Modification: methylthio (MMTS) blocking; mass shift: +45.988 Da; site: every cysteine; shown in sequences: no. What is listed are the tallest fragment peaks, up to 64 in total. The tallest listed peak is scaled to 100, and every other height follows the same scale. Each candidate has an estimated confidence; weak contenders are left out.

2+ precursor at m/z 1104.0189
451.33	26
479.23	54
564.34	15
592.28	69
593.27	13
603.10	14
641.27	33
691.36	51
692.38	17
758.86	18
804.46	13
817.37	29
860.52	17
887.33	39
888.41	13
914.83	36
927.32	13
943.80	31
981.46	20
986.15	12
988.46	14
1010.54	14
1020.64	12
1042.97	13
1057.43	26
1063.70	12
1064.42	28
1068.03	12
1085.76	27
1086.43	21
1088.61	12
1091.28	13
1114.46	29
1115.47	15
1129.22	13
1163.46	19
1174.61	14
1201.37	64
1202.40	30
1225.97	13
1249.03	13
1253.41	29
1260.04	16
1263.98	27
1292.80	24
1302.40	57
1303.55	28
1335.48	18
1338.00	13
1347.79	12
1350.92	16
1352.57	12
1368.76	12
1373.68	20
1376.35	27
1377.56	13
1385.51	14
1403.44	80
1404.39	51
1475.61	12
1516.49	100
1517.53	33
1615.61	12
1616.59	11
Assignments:
641.27	y5
887.33	y7 +MD
1057.43	y9 +GI
1114.46	y10 +G
1201.37	y11 +S
1302.40	y12 +T
1403.44	y13 +T
1516.49	y14 +L
758.86	y14 2+
1615.61	y15 +V
479.23	b4
592.28	b5 +I
691.36	b6 +V
804.46	b7 +L
981.46	b18 2+
988.46	b9-H2O
564.34	a5
593.27	b5 isotope
692.38	b6 isotope
1115.47	y10 isotope
1202.40	y11 isotope
1303.55	y12 isotope
1404.39	y13 isotope
1517.53	y14 isotope
1616.59	y15 isotope
Best hit: [-17.0265]-QFGYIVLTTSGGIMDHEEAR, 90%
Modifications: cyclisation to pyroglutamate on the N-terminus | Elemental formula: C97H147N25O32S | Theoretical neutral mass: 2206.0365 Da | Share of listed intensity explained: 56% | Cleavages seen: 11 of 19 | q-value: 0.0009 | Source protein: 40S ribosomal protein S15a (BEMITA_LOCUS392, A0A9N9ZZ19) | Residues: 98-117

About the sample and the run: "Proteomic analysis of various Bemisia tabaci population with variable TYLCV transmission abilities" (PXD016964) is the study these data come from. Sample from Bemisia tabaci. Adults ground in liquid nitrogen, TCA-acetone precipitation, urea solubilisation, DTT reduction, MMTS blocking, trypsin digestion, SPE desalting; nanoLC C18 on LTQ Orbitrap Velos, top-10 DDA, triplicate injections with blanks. Sample conditions: material: whole adult insects; medium: cotton seedlings. Digested with trypsin. The experiment used LTQ Orbitrap Velos as its mass spectrometer. Fragment m/z values are accurate only to about 0.5.